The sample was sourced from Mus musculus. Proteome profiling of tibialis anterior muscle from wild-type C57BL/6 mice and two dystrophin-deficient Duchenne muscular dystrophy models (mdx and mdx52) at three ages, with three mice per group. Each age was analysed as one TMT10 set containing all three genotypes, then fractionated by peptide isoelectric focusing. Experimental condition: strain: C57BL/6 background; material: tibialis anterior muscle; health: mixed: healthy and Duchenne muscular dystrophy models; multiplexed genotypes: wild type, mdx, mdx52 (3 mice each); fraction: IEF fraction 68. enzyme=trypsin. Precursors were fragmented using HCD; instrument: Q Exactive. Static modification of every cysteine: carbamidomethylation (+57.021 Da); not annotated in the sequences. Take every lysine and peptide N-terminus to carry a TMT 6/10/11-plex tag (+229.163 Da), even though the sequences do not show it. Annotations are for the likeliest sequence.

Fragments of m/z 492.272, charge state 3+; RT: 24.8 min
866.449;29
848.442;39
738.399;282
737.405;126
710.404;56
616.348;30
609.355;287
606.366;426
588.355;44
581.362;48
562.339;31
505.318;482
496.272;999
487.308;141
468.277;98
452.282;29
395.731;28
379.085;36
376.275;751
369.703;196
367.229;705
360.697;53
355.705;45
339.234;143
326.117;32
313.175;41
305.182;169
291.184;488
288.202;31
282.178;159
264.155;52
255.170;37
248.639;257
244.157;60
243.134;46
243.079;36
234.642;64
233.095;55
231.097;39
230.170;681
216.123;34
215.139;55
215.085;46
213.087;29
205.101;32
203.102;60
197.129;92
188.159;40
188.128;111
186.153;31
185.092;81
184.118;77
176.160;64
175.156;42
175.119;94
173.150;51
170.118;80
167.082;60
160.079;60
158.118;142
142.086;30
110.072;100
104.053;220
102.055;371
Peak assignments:
  376.28 y1 +K
  505.32 y2 +E
  606.37 y3 +T
  737.41 y4 +M
  866.45 y5 +E
  367.23 b1 +H
  184.12 b1^2+
  496.27 b2 +E
  248.64 b2^2+
  609.36 b3 +I
  305.18 b3^2+
  738.40 b4 +E
  369.70 b4^2+
  487.31 y2-H2O
  244.16 y2-H2O^2+
  588.36 y3-H2O
  848.44 y5-H2O
  360.70 b4-H2O^2+
  339.23 a1
  468.28 a2
  581.36 a3
  710.40 a4
  203.10 int. TE-CO
  205.10 int. MT-CO
  213.09 int. TE-H2O
  215.09 int. MT-H2O
  215.14 int. EI-CO
  231.10 int. TE
  233.10 int. MT
  243.13 int. EI
  102.06 E immonium
  104.05 M immonium
  110.07 H immonium
  230.17 intact tag
Proposed peptide: HEIEMTEK (0.99)
Elemental formula: C58[13C]8H109N13[15N]2O20S
Calculated mass: 1473.7903 Da
Share of listed intensity explained: 77%
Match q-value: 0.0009
Protein: Laminin subunit alpha-2 (Lama2, Q60675)
Protein positions: 1298-1305